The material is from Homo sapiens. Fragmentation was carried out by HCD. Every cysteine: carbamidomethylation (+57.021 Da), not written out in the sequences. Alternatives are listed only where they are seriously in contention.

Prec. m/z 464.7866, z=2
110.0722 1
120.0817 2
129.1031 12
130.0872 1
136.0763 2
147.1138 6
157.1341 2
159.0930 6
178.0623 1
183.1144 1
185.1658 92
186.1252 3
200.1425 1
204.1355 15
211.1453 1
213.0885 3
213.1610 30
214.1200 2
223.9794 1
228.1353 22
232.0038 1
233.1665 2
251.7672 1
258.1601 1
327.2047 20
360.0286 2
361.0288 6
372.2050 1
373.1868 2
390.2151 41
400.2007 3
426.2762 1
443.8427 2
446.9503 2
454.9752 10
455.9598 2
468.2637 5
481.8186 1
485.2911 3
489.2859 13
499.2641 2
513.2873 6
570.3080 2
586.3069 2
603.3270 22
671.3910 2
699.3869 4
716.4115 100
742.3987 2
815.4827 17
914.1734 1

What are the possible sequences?
LVLNVWGK [99%]

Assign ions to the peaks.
[(129.10, "y1-H2O"), (130.09, "y1-NH3"), (147.11, "y1"), (159.09, "imm(W)"), (185.17, "a2"), (186.13, "y2-H2O"), (200.14, "internal LN-CO"), (204.14, "y2"), (213.16, "b2"), (214.12, "internal NV"), (228.14, "internal LN"), (327.20, "internal VLN"), (372.21, "y3-H2O"), (373.19, "y3-NH3"), (390.22, "y3"), (400.20, "internal NVW"), (426.28, "internal VLNV"), (489.29, "y4"), (513.29, "internal LNVW"), (586.31, "y5-NH3"), (603.33, "y5"), (699.39, "y6-NH3"), (716.41, "y6"), (815.48, "y7")]

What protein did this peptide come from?
Myoglobin (MB, P02144), residues 10 to 17.

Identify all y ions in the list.
y1, y2, y3, y4, y5, y6 and y7.

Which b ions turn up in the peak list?
b2.